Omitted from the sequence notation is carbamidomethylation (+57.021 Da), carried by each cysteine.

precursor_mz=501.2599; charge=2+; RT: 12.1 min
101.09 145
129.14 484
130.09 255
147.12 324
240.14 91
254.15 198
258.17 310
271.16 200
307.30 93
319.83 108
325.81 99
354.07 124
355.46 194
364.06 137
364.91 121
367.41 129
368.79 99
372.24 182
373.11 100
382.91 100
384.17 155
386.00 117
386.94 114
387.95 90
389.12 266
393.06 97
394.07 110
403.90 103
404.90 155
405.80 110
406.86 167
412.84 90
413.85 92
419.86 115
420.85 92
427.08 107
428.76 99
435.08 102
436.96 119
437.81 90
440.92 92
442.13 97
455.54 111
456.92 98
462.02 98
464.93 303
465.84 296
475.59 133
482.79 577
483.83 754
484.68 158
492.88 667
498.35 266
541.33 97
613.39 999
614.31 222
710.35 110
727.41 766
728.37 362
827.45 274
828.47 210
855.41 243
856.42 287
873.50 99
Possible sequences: {"NRINDNQK": "99%"}
PTMs: none
Mass error: +0.2 ppm
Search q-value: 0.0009
Neutral mass: 1000.505 Da
Matched peaks: y1+ = 147.12, y3+ = 389.12, b2+ = 271.16, b3+ = 384.17, b4+ = 498.35, b5+ = 613.39, b6+ = 727.41, b7+ = 855.41, y1-H2O+ = 129.14, y2-NH3+ = 258.17, y3-NH3+ = 372.24, b2-NH3+ = 254.15, b6-NH3+ = 710.35, b5+ iso1 = 614.31, b6+ iso1 = 728.37

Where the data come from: Species of origin: Mus musculus. Proteolysis: trypsin. Expect fragment mass errors of up to 0.5 m/z.